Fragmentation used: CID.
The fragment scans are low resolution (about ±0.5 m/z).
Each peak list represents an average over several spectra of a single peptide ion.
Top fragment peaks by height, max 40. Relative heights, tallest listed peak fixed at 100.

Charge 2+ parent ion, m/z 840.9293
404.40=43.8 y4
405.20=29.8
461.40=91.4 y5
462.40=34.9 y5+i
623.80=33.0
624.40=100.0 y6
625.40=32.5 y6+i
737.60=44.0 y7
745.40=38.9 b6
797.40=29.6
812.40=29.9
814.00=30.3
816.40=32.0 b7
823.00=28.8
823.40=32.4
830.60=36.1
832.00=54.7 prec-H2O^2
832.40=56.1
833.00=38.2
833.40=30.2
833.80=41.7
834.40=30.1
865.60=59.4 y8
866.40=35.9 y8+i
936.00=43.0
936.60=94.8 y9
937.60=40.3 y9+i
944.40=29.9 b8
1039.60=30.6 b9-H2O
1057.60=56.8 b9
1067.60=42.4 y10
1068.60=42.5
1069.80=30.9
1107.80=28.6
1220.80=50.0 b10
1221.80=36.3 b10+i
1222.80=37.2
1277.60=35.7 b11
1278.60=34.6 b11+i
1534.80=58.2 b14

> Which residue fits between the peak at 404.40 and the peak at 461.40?
The gap is 57.00, which matches glycine (G), residue mass 57.02.

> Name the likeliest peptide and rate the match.
EIEELMAQIYGSVAK (high, 99%)

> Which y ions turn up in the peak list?
y4, y5, y6, y7, y8, y9 and y10.

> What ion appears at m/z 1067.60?
The ion y10 gives the peak at m/z 1067.60; it corresponds to the last 10 residues (MAQIYGSVAK), charge 1+.